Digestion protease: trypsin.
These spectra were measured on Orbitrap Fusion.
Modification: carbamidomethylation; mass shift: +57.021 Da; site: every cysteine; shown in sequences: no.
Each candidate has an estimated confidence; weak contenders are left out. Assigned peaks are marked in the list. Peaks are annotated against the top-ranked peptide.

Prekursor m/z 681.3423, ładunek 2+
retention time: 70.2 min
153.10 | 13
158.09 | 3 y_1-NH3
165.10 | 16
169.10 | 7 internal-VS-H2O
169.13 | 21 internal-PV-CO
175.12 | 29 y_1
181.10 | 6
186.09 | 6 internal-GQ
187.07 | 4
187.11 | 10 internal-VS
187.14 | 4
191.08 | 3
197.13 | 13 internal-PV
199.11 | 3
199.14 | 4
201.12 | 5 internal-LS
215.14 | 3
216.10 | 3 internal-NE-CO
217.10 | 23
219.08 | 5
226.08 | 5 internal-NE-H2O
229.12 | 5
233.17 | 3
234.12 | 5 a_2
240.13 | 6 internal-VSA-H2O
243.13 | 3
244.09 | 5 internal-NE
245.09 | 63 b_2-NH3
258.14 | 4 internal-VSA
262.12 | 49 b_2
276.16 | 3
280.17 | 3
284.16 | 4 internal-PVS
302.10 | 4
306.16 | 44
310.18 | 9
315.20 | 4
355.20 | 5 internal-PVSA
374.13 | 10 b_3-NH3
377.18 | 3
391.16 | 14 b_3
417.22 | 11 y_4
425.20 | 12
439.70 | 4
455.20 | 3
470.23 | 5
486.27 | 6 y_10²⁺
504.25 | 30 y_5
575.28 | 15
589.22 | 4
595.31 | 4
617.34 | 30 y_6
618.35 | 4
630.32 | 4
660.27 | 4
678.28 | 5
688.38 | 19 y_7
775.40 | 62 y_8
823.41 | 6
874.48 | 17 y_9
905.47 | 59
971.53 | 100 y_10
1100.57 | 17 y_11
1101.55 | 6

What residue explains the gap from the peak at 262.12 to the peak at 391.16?
With a residue mass of 129.04, glutamate (E) matches the gap of 129.04.

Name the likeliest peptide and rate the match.
1) FNEPVSALSGGQR	99%

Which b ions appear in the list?
b2 and b3.

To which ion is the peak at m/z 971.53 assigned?
The peak at m/z 971.53 comes from y_10, that is, the last 10 residues (PVSALSGGQR), charge 1+.

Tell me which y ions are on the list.
y1, y4, y5, y6, y7, y8, y9, y10 and y11.

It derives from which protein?
Xylose ABC transporter, ATP-binding protein (xylG, Q5LV39, Ruegeria pomeroyi), residues 142 to 154.